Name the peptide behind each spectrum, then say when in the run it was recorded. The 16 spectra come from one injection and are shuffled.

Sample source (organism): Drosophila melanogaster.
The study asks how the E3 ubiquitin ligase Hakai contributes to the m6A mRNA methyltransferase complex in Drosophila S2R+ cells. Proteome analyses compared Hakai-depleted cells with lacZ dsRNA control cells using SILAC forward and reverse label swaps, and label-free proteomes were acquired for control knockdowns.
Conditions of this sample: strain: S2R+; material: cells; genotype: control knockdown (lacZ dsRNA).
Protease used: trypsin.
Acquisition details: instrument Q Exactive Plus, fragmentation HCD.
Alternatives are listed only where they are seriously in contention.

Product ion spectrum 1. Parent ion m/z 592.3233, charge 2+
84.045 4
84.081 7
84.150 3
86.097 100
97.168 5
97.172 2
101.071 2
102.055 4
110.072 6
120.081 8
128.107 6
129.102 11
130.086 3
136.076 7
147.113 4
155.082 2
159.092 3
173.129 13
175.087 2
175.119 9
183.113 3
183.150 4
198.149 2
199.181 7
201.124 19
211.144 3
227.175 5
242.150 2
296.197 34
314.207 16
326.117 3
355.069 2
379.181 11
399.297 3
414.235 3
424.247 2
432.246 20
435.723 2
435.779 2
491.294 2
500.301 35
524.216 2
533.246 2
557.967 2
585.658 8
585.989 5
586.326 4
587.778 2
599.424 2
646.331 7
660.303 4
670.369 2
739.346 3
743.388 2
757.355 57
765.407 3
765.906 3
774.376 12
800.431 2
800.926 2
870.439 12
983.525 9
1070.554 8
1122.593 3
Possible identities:
1. ISLLPC[Nethylmaleimide]PTSK, very high, 99%
Fragment ions: y1 +K (147.113), y4 +PTS (432.246), y5 +C[Nethylmaleimide] (660.303), y6 +P (757.355), y6^2+ (379.181), y7 +L (870.439), y7^2+ (435.723), y8 +L (983.525), y9 +S (1070.554), b2 +IS (201.124), b3 +L (314.207), y1-H2O (129.102), y1-NH3 (130.086), y4-H2O (414.235), y6-H2O (739.346), b2-H2O (183.113), b3-H2O (296.197), a2 (173.129), int. LP-CO (183.150), int. LL-CO (199.181), int. LP (211.144), int. LL (227.175), int. PC[Nethylmaleimide] (326.117), int. PC[Nethylmaleimide]PT (524.216), imm(K-NH3) (84.081), imm(L/I) (86.097)
tR = 157.9 min

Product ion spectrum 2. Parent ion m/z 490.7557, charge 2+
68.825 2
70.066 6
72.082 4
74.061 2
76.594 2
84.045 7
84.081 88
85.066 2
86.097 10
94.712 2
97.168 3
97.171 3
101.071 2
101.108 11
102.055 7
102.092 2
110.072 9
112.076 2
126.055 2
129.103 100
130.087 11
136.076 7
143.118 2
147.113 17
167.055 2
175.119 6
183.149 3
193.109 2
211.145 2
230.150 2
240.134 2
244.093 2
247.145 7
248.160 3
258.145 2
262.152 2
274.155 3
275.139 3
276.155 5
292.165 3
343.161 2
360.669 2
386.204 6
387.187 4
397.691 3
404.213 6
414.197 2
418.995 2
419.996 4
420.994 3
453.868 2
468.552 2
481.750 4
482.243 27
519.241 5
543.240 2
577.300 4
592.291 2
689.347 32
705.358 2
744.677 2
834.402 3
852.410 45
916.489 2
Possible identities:
1. KYGLDQEK, very high, 99%
Fragment ions: y1 +K (147.113), y2 +E (276.155), y3 +Q (404.213), y4 +D (519.241), y6 +GL (689.347), y7 +Y (852.410), b2 +KY (292.165), b5 +GLD (577.300), b6 +Q (705.358), b7 +E (834.402), y1-H2O (129.103), y1-NH3 (130.087), y2-H2O (258.145), y3-H2O (386.204), y3-NH3 (387.187), b2-H2O (274.155), b2-NH3 (275.139), a1 (101.108), p-H2O^2+ (481.750), p-NH3^2+ (482.243), int. GLDQ (414.197), imm(E-H2O) (84.045), imm(K-NH3) (84.081), imm(L/I) (86.097), imm(Q) (101.071), imm(E) (102.055), imm(Y) (136.076)
tR = 30.9 min

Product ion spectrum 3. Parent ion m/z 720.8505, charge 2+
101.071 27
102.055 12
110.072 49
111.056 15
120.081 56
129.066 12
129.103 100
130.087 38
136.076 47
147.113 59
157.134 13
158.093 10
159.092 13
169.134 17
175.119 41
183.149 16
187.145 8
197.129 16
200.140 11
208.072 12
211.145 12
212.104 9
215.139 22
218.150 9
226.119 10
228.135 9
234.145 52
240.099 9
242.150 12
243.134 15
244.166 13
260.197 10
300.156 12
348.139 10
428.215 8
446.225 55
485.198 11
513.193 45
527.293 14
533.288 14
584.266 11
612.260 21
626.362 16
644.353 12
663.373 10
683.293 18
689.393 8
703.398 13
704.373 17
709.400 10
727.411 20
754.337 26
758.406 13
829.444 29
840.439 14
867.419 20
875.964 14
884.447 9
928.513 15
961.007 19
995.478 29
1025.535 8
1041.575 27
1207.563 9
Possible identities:
1. C[Nethylmaleimide]FHVAALQPDSK, very high, 99%
Fragment ions: y1 +K (147.113), y2 +S (234.145), y4 +PD (446.225), y7 +ALQ (758.406), y8 +A (829.444), y9 +V (928.513), y10^2+ +H (533.288), b3 +C[Nethylmaleimide]FH (513.193), b4 +V (612.260), b5 +A (683.293), b6 +A (754.337), b7 +L (867.419), b8 +Q (995.478), b10 +PD (1207.563), y1-H2O (129.103), y1-NH3 (130.087), y4-H2O (428.215), a2 (348.139), a3 (485.198), a4 (584.266), int. QP (226.119), int. LQ (242.150), imm(Q) (101.071), imm(H) (110.072), imm(F) (120.081)
tR = 150.9 min

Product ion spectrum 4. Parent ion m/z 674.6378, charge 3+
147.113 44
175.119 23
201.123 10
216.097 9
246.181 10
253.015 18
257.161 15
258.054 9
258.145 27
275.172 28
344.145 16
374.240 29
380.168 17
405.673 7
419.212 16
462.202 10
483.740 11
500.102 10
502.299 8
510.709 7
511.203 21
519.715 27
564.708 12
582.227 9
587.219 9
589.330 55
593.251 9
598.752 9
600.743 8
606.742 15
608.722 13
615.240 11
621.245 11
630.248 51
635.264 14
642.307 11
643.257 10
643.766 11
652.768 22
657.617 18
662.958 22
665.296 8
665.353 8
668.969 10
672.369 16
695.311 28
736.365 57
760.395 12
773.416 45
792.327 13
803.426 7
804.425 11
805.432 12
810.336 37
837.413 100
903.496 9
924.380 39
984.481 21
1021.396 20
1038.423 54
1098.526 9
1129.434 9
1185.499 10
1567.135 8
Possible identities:
1. GGAGHSDLDNNFTM[Oxidation]SQVQK, very high, 99%
Fragment ions: y1 +K (147.113), y2 +Q (275.172), y3 +V (374.240), y4 +Q (502.299), y5 +S (589.330), y6 +M[Oxidation] (736.365), y7 +T (837.413), y7^2+ (419.212), y8 +F (984.481), y9 +N (1098.526), b5 (380.168), b7 +SD (582.227), b8 +L (695.311), b9 +D (810.336), b9^2+ (405.673), b10 +N (924.380), b11 +N (1038.423), b11^2+ (519.715), b12 +F (1185.499), b12^2+ (593.251), y2-H2O (257.161), y2-NH3 (258.145), y6-CH4SO (672.369), y7-CH4SO (773.416), y8-H2O^2+ (483.740), b9-H2O (792.327), b11-NH3 (1021.396), b11-H2O^2+ (510.709), b11-NH3^2+ (511.203), b13-NH3^2+ (635.264), int. SQ (216.097), int. DLD (344.145), int. M[Oxidation]SQV (462.202)
tR = 72.1 min

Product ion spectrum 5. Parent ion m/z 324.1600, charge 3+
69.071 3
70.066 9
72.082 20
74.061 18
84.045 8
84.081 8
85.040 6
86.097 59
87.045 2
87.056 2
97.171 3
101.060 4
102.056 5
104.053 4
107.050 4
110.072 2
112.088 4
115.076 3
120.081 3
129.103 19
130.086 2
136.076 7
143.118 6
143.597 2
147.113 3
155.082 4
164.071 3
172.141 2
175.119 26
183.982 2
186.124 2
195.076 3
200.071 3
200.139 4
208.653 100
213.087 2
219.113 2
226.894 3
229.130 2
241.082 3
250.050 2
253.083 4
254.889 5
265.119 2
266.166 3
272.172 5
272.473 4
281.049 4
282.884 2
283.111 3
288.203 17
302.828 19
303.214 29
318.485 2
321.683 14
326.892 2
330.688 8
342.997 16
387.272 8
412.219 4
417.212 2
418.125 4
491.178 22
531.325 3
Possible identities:
1. M[Oxidation]YEDIKR, very high, 99%
Fragment ions: y1 +R (175.119), y2 +K (303.214), y3^2+ +I (208.653), y4 +D (531.325), y4^2+ (266.166), y5^2+ +E (330.688), y6^2+ +Y (412.219), y2-NH3^2+ (143.597), y3-NH3^2+ (200.139), y5-H2O^2+ (321.683), b4-CH4SO (491.178), a2 (283.111), p-CH4SO^3+ (302.828), p-NH3^3+ (318.485), imm(E-H2O) (84.045), imm(K-NH3) (84.081), imm(L/I) (86.097), imm(E) (102.056), imm(M) (104.053), imm(R-NH3) (112.088), imm(Y) (136.076)
tR = 26.9 min

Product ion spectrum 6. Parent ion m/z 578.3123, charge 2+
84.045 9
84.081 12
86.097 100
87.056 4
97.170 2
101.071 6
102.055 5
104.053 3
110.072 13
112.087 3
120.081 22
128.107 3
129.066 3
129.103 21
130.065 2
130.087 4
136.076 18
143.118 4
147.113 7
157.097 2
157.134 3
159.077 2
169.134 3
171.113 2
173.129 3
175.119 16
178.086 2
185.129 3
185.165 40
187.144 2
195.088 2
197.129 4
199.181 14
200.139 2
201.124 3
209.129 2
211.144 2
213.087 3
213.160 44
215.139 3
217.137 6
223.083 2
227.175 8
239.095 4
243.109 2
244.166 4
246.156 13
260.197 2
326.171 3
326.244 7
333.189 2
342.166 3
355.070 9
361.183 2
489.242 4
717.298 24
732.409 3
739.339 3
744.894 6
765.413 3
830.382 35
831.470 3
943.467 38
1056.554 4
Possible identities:
1. VLILC[Nethylmaleimide]QDAR, very high, 99%
Fragment ions: y1 +R (175.119), y2 +A (246.156), y3 +D (361.183), y4 +Q (489.242), y5 +C[Nethylmaleimide] (717.298), y6 +L (830.382), y7 +I (943.467), y8 +L (1056.554), b2 +VL (213.160), b3 +I (326.244), a2 (185.165), int. LI-CO (199.181), int. LI (227.175), imm(Q-NH3) (84.045), imm(L/I) (86.097), imm(Q) (101.071), imm(R-NH3) (112.087)
tR = 132.3 min

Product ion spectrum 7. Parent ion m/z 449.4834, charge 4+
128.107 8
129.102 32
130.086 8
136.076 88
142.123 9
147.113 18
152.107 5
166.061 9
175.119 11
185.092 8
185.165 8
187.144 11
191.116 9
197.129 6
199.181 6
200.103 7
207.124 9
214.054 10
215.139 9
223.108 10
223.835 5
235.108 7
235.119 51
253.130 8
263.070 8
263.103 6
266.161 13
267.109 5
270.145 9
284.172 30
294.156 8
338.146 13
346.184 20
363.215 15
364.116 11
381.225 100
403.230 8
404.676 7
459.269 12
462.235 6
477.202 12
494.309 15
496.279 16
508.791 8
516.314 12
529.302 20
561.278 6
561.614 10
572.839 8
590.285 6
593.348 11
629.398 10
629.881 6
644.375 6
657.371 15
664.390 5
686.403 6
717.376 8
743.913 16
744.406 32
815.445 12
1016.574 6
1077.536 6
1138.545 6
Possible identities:
1. LTM[Oxidation]DLKDFASYLPHK, very high, 99%
Fragment ions: y1 +K (147.113), y2 +H (284.172), y3 +P (381.225), y3^2+ (191.116), y4 +L (494.309), y5 +Y (657.371), y6 +S (744.406), y7 +A (815.445), y9 +DF (1077.536), y12^2+ +DLK (717.376), y14^3+ +TM[Oxidation] (561.278), b2 +LT (215.139), b4 +M[Oxidation]D (477.202), b5 +L (590.285), b10 (1138.545), y1-H2O (129.102), y1-NH3 (130.086), y2-H2O (266.161), y3-H2O (363.215), b2-H2O (197.129), a2 (187.144), int. PH-CO (207.124), int. DF-CO (235.108), int. PH (235.119), int. M[Oxidation]D (263.070), int. DF (263.103), int. TM[Oxidation]D (364.116), int. KDFA (462.235), imm(Y) (136.076), y14^3+ 13C (561.614)
tR = 157.3 min

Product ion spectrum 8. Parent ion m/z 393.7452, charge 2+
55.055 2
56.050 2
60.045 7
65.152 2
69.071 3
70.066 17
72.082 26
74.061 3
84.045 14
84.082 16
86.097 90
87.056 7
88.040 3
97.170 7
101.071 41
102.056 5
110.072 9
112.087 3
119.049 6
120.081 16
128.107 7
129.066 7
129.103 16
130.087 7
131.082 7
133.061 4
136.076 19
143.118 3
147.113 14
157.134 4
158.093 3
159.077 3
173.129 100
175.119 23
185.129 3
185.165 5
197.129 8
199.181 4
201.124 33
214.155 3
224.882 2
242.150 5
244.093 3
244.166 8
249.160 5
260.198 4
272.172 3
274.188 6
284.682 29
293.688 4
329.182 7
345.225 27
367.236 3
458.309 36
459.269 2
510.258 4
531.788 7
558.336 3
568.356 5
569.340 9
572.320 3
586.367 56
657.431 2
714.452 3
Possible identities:
1. SLQIAVR, very high, 98%
Fragment ions: y1 +R (175.119), y2 +V (274.188), y3 +A (345.225), y4 +I (458.309), y5 +Q (586.367), y5^2+ (293.688), b2 +SL (201.124), b3 +Q (329.182), y1-NH3 (158.093), y5-NH3 (569.340), a1 (60.045), a2 (173.129), int. IA-CO (157.134), int. IA (185.129), int. LQ-CO (214.155), int. LQ (242.150), imm(V) (72.082), imm(Q-NH3) (84.045), imm(L/I) (86.097), imm(Q) (101.071), imm(R-NH3) (112.087)
tR = 80.3 min

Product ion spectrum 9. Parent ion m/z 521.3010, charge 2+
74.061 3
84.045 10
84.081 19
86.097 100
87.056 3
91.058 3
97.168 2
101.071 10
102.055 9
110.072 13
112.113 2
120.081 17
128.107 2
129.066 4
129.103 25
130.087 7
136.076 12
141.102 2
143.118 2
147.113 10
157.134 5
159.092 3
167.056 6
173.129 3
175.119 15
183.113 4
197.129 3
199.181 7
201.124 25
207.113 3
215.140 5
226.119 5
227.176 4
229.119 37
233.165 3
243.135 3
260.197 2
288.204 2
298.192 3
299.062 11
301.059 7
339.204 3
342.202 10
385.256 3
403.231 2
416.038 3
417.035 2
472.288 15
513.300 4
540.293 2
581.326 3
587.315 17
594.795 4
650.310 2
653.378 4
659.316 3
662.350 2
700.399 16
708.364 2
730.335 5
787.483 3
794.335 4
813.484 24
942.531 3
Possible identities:
1. VELLDSPIR, very high, 99%
Fragment ions: y1 +R (175.119), y2 +I (288.204), y3 +P (385.256), y4 +S (472.288), y5 +D (587.315), y6 +L (700.399), y7 +L (813.484), y8 +E (942.531), b2 +VE (229.119), b3 +L (342.202), a2 (201.124), int. LL-CO (199.181), int. EL-CO (215.140), int. LL (227.176), int. EL (243.135), imm(E-H2O) (84.045), imm(L/I) (86.097), imm(E) (102.055)
Likely also present: KWPQLIDEM[Oxidation]VER/3 at m/z 520.60, with y3 (403.231), b4 (540.293), b5 (653.378), y6 (794.335)
tR = 123.9 min

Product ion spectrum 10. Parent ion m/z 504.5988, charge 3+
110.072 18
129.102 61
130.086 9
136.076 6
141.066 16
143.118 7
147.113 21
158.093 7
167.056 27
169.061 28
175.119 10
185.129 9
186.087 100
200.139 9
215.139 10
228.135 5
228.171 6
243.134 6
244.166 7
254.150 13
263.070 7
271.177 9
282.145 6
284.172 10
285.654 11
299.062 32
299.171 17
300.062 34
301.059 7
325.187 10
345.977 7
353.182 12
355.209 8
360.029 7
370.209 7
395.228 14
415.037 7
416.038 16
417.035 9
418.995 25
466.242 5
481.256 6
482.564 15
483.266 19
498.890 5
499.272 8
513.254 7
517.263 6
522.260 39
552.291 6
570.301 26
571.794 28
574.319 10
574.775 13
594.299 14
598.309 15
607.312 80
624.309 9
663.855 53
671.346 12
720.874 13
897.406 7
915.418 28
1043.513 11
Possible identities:
1. ANIAVKDETSGAAHK, very high, 99%
Fragment ions: y1 +K (147.113), y2 +H (284.172), y3 +A (355.209), y5 +GA (483.266), y6 +S (570.301), y6^2+ (285.654), y7 +T (671.346), y9 +DE (915.418), y10 +K (1043.513), y10^2+ (522.260), y11^2+ +V (571.794), y12^2+ +A (607.312), y13^2+ +I (663.855), y14^2+ +N (720.874), b2 +AN (186.087), b3 +I (299.171), b4 +A (370.209), y1-H2O (129.102), y1-NH3 (130.086), y5-NH3 (466.242), y6-H2O (552.291), y9-H2O (897.406), y10-H2O^2+ (513.254), y12-H2O^2+ (598.309), b2-NH3 (169.061), b3-NH3 (282.145), b4-NH3 (353.182), a2 (158.093), a3 (271.177), int. IA (185.129), int. NI-CO (200.139), int. NI (228.135), int. VK (228.171), imm(H) (110.072)
tR = 31.8 min

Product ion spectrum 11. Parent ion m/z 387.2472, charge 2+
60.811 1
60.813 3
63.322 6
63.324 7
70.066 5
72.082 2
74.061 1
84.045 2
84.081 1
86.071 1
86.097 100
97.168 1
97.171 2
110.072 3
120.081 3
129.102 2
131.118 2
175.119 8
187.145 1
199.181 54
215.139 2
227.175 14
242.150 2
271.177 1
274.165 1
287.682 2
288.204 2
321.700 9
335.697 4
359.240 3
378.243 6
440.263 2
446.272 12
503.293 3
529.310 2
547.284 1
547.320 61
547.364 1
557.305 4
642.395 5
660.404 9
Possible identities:
1. LLTSALR, high, 90%
2. LLTGTLR, very low, 5%
More than one peptide fits the precursor and some of the fragments.
Fragment ions, taking the likeliest candidate: y1 +R (175.119), y2 +L (288.204), y3 +A (359.240), y4 +S (446.272), y5 +T (547.320), y5^2+ (274.165), y6 +L (660.404), b2 +LL (227.175), y2-NH3 (271.177), y5-H2O (529.310), y6-H2O (642.395), y6-H2O^2+ (321.700), a2 (199.181), p-H2O^2+ (378.243), int. LT-CO (187.145), int. LT (215.139), imm(T) (74.061), imm(L/I) (86.097)
tR = 80.9 min

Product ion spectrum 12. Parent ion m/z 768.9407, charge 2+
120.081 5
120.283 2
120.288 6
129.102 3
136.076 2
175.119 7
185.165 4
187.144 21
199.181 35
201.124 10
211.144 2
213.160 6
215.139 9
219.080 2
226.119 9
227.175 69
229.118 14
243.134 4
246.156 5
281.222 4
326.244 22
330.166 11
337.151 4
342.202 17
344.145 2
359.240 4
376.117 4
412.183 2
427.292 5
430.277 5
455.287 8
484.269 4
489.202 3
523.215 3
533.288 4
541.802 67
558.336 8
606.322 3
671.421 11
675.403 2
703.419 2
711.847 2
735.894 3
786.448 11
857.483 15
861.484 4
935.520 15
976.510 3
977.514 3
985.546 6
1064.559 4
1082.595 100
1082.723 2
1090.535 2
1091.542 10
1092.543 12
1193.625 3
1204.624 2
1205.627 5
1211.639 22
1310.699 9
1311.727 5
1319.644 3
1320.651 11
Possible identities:
1. ILVEPQADIQALAR, very high, 99%
Fragment ions: y1 +R (175.119), y2 +A (246.156), y3 +L (359.240), y4 +A (430.277), y5 +Q (558.336), y6 +I (671.421), y7 +D (786.448), y8 +A (857.483), y9 +Q (985.546), y10 +P (1082.595), y10^2+ (541.802), y11 +E (1211.639), y11^2+ (606.322), y12 +V (1310.699), b2 +IL (227.175), b3 +V (326.244), b4 +E (455.287), y9-H2O^2+ (484.269), y10-NH3^2+ (533.288), y11-H2O (1193.625), a2 (199.181), a4 (427.292), int. LV-CO (185.165), int. VE-CO (201.124), int. LV (213.160), int. PQ (226.119), int. VE (229.118), int. LVE (342.202), int. PQAD (412.183)
tR = 161.0 min

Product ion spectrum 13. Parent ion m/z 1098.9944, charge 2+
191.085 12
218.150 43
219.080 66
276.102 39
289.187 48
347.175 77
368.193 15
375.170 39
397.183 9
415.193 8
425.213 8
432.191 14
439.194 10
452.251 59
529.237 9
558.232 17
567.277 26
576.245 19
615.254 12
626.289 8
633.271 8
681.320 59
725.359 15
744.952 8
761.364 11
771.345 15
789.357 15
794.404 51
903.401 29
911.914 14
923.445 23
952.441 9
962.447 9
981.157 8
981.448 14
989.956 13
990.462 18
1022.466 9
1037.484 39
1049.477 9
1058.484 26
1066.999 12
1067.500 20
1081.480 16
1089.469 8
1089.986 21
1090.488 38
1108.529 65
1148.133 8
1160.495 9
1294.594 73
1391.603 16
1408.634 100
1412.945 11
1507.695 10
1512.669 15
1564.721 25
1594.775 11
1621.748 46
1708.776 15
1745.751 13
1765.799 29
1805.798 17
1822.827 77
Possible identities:
1. M[Oxidation]AGVGGSGGVNGEANELNDYAAK, very high, 99%
Fragment ions: y2 +AK (218.150), y3 +A (289.187), y4 +Y (452.251), y5 +D (567.277), y6 +N (681.320), y7 +L (794.404), y8 +E (923.445), y9 +N (1037.484), y10 +A (1108.529), y12 +GE (1294.594), y13 +N (1408.634), y14 +V (1507.695), y15 +G (1564.721), y16 +G (1621.748), y17 +S (1708.776), y18 +G (1765.799), y19 +G (1822.827), y19^2+ (911.914), y21^2+ +GV (989.956), b2 +M[Oxidation]A (219.080), b3 +G (276.102), b4 +V (375.170), b5 +G (432.191), b7 +GS (576.245), b8 +G (633.271), b10 +GV (789.357), b11 +N (903.401), b13 +GE (1089.469), b14 +A (1160.495), b19 (1745.751), y13-NH3 (1391.603), y19-NH3 (1805.798), y20-H2O^2+ (952.441), y21-NH3^2+ (981.448), b5-CH4SO (368.193), b6-CH4SO (425.213), b7-H2O (558.232), b8-H2O (615.254), b9-CH4SO (626.289), b10-CH4SO (725.359), b10-H2O (771.345), a2 (191.085), a4 (347.175), a10 (761.364), p-CH4SO^2+ (1066.999), p-H2O^2+ (1089.986), p-NH3^2+ (1090.488), y21^2+ 13C (990.462), p-CH4SO^2+ 13C (1067.500)
tR = 103.0 min

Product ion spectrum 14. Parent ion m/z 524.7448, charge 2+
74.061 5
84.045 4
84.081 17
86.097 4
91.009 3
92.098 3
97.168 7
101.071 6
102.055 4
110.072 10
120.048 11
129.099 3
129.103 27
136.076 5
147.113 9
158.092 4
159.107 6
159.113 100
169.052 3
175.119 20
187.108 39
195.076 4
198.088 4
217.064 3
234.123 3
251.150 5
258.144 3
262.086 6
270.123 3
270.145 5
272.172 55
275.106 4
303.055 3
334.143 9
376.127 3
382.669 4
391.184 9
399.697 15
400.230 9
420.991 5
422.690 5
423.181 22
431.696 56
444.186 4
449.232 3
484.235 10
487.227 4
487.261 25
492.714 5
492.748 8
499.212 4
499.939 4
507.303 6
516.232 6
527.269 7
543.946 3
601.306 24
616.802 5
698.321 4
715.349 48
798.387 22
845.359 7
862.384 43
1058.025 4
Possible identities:
1. SVM[Oxidation]NNSQPR, very high, 99%
Fragment ions: y1 +R (175.119), y2 +P (272.172), y3 +Q (400.230), y4 +S (487.261), y5 +N (601.306), y6 +N (715.349), y7 +M[Oxidation] (862.384), y7^2+ (431.696), b2 +SV (187.108), b3 +M[Oxidation] (334.143), y1-NH3 (158.092), y6-NH3 (698.321), y7-CH4SO (798.387), y7-NH3 (845.359), y7-CH4SO^2+ (399.697), y7-H2O^2+ (422.690), y7-NH3^2+ (423.181), b3-CH4SO (270.145), a2 (159.113), p-CH4SO^2+ (492.748), p-NH3^2+ (516.232), int. M[Oxidation]N (262.086), int. M[Oxidation]NN (376.127), int. NNSQ (444.186), imm(Q-NH3) (84.045), imm(Q) (101.071)
tR = 12.3 min

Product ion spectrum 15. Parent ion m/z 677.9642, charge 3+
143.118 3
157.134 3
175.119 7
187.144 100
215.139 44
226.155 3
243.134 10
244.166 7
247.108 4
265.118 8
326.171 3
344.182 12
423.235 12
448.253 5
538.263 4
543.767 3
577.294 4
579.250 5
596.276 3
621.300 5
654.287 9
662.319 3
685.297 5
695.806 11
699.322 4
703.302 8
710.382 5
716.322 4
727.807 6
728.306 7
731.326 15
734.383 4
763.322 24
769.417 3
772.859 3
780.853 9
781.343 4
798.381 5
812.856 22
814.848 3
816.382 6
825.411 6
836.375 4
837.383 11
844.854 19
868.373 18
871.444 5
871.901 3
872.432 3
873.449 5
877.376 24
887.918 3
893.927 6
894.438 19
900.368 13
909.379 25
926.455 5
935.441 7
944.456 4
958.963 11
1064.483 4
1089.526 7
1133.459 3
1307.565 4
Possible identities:
1. TLEYAM[Oxidation]DQEHIM[Oxidation]DFTR, very high, 99%
Fragment ions: y1 +R (175.119), y3 +FT (423.235), y4 +D (538.263), y5 +M[Oxidation] (685.297), y6 +I (798.381), y7 +H (935.441), y8 +E (1064.483), y10 +DQ (1307.565), y10^2+ (654.287), y11^2+ +M[Oxidation] (727.807), y12^2+ +A (763.322), y13^2+ +Y (844.854), y14^2+ +E (909.379), b2 +TL (215.139), b3 +E (344.182), y5-CH4SO (621.300), y6-CH4SO (734.383), y7-CH4SO (871.444), y11-CH4SO^2+ (695.806), y12-CH4SO^2+ (731.326), y13-CH4SO^2+ (812.856), y14-CH4SO^2+ (877.376), y14-H2O^2+ (900.368), b3-H2O (326.171), a2 (187.144), int. LE (243.134), y11^2+ 13C (728.306)
tR = 113.7 min

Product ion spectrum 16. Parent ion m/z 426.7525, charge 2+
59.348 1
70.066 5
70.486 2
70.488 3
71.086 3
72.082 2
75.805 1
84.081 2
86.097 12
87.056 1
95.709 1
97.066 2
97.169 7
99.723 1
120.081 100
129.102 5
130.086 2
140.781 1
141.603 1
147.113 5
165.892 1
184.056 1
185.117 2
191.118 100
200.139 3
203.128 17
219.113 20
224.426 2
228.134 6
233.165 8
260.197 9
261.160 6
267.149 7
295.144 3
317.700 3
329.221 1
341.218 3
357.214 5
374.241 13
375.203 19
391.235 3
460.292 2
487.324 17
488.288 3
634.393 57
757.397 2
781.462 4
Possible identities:
1. AFFINLK, very high, 99%
Fragment ions: y1 +K (147.113), y2 +L (260.197), y3 +N (374.241), y4 +I (487.324), y5 +F (634.393), y5^2+ (317.700), y6 +F (781.462), y6^2+ (391.235), b2 +AF (219.113), y1-H2O (129.102), y1-NH3 (130.086), y3-NH3 (357.214), a2 (191.118), int. IN-CO (200.139), int. IN (228.134), int. FI-CO (233.165), int. FI (261.160), int. FF-CO (267.149), int. FF (295.144), int. INL (341.218), int. FIN (375.203), int. FINL (488.288), imm(K-NH3) (84.081), imm(L/I) (86.097), imm(N) (87.056), imm(F) (120.081)
tR = 149.1 min